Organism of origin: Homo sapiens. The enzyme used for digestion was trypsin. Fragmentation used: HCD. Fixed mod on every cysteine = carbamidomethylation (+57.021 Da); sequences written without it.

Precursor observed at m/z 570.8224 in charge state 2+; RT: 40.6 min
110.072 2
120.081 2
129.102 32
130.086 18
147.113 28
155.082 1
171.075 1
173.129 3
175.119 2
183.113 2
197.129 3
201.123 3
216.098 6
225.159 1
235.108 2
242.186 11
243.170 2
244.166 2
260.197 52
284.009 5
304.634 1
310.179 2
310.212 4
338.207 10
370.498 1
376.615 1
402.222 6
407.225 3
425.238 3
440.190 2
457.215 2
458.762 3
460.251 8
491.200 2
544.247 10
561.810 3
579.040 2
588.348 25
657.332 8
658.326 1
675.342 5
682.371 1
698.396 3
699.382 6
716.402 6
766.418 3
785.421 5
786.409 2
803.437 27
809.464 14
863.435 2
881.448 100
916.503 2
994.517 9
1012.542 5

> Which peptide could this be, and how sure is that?
[-17.0265]-QLLSQGRDLK (firm)

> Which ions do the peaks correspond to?
129.102 y1-H2O | 130.086 y1-NH3 | 147.113 y1 | 173.129 int(LS-CO) | 183.113 int(LS-H2O) | 197.129 a2 | 201.123 int(LS) | 216.098 int(SQ) | 242.186 y2-H2O | 243.170 y2-NH3 | 260.197 y2 | 310.212 a3 | 338.207 b3 | 402.222 y7^2 | 407.225 b4-H2O | 425.238 b4 | 457.215 int(QGRD) | 458.762 y8^2 | 561.810 prec-H2O^2 | 588.348 y5 | 698.396 y6-H2O | 699.382 y6-NH3 | 716.402 y6 | 766.418 b7 | 785.421 y7-H2O | 786.409 y7-NH3 | 803.437 y7 | 863.435 b8-H2O | 881.448 b8 | 994.517 b9

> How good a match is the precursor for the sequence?
Theoretical m/z = 570.8222, thus error = +0.3 ppm.